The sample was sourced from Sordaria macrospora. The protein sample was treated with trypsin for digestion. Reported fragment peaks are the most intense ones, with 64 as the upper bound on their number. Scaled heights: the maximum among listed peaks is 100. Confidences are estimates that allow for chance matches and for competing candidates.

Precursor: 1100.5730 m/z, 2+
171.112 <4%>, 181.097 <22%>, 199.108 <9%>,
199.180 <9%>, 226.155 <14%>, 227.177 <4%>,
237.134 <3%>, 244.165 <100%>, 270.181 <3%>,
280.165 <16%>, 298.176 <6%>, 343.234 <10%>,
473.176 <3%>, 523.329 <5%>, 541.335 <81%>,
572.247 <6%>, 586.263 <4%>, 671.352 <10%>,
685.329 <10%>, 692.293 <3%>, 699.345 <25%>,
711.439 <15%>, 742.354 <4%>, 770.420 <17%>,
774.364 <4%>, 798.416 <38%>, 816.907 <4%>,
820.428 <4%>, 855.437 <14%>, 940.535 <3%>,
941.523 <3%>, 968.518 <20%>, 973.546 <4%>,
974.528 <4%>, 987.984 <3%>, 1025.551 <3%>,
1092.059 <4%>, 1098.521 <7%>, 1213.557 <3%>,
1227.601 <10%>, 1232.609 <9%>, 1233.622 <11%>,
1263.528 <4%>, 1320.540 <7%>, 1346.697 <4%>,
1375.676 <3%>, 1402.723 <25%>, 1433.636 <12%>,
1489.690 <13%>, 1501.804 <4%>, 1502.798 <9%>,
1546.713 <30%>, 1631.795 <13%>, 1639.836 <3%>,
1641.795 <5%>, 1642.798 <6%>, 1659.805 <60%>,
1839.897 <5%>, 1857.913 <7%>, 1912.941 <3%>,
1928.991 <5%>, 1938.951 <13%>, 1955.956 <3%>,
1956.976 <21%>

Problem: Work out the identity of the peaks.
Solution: y2 +PK 244.165, y3 +V 343.234, y5 +PT 541.335, y7 +GI 711.439, y9 +FD 973.546, y12 +GSD 1232.609, y14 +GL 1402.723, y15 +V 1501.804, b2 +LI 227.177, b6 699.345, b7 +V 798.416, b8 +G 855.437, b9 +L 968.518, b10 +G 1025.551, b12 +SD 1227.601, b14 +FD 1489.690, b15 +G 1546.713, b16 +I 1659.805, b18 +PT 1857.913, b19 +V 1956.976, y2-H2O 226.155, y5-H2O 523.329, y19-H2O 1955.956, b16-H2O 1641.795, b18-H2O 1839.897, b19-H2O 1938.951, a2 199.180, a6 671.352, a7 770.420, prec-NH3^2 1092.059, internal IG 171.112, internal PT-H2O 181.097, internal PT 199.108, internal HV 237.134, internal VGL 270.181, internal PTV-H2O 280.165, internal PTV 298.176, internal GYDH 473.176, y12 iso1 1233.622, b16-H2O iso1 1642.798

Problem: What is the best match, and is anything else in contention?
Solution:
1. LIGYDHVGLGSDFDGIPTVPK	very strong

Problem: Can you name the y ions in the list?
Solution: y2, y3, y5, y7, y9, y12, y14 and y15.